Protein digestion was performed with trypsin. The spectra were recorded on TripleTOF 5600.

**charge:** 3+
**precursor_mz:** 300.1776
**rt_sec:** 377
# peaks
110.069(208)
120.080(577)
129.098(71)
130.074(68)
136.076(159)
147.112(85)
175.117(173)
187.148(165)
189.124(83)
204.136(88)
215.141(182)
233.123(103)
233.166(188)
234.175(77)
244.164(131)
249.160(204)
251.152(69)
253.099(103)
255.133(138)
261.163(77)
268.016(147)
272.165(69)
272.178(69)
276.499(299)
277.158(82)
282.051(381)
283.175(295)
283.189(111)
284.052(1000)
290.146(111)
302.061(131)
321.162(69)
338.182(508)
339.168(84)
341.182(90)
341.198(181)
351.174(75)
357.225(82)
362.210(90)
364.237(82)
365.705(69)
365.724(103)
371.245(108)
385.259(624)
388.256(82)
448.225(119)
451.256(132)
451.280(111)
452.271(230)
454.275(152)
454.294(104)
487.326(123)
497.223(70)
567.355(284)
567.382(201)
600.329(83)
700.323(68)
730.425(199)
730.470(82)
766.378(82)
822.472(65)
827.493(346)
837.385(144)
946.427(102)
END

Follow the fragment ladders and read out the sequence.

A neutral mass of 897.511 Da follows from the precursor at m/z 300.1776 with charge 3+.

y series, read from the C-terminus, beginning at water plus a proton (19.018):
y1 147.112: +128.094 = K
y2 204.136: +57.024 = G
y3 341.198: +137.062 = H
y4 454.275: +113.077 = L/I
y5 567.355: +113.080 = L/I
y6 730.425: +163.070 = Y
y7 827.493: +97.068 = P
Gap from the last y ion to MH+: 71.03 = A

matched_peptide = APYLLHGK; calculated_mass = 897.507 Da. The mass differences alone cannot distinguish L from I.

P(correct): 99%
Assigned peaks: 110.07 = imm H, 136.08 = imm Y, 147.11 = y1, 204.14 = y2, 276.50 = y7+++, 341.20 = y3, 454.28 = y4, 567.36 = y5, 730.43 = y6, 827.49 = y7